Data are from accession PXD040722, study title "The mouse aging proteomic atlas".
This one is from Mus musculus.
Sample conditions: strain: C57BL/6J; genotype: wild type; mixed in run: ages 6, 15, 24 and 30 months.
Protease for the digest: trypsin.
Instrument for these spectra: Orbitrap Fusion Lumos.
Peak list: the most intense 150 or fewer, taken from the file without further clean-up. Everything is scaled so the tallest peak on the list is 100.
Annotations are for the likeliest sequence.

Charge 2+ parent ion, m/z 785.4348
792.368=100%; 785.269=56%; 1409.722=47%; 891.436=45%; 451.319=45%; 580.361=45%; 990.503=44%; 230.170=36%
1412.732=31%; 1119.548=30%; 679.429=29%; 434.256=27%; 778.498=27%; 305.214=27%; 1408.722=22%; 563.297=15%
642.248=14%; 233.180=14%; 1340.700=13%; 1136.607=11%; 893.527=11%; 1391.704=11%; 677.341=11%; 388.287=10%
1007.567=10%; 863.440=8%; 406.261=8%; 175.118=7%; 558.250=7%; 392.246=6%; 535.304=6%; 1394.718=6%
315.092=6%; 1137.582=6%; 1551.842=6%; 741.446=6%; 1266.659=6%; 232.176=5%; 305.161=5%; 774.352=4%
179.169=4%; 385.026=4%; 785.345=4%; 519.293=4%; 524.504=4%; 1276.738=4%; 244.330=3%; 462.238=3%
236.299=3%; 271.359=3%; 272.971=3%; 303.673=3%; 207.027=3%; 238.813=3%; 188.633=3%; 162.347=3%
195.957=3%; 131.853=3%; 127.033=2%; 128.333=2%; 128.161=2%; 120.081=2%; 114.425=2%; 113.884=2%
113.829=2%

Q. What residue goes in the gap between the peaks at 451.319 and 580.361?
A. The gap amounts to 129.042; the matching residue is glutamate (E) at residue mass 129.043.

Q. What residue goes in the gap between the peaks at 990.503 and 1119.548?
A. Taking the difference yields 129.045, in agreement with glutamate (E), residue mass 129.043.

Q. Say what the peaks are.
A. y(1)+ +K(+304.21) at 451.319, y(2)+ +E at 580.361, y(3)+ +V at 679.429, y(4)+ +V at 778.498, y(5)+ +D at 893.527, y(6)+ +N at 1007.567, y(7)+ +E at 1136.607, b(1)+ +(+304.21)-E at 434.256, b(2)+ +E at 563.297, b(3)+ +N at 677.341, b(4)+ +D at 792.368, b(5)+ +V at 891.436, b(6)+ +V at 990.503, b(7)+ +E at 1119.548, b(4)-H2O+ at 774.352, a(1)+ at 406.261, a(2)+ at 535.304, a(5)+ at 863.440, cleaved tag at 305.214

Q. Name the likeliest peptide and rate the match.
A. (+304.21)-EENDVVEK(+304.21)
Estimated confidence: very strong, 99%

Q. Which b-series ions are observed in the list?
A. b1, b2, b3, b4, b5, b6 and b7.

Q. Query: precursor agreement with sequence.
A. The deviation from the calculated m/z of 785.4344 is +0.5 ppm.

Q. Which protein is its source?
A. Sorting nexin-8 (Snx8, Q8CFD4), residues 304 to 311.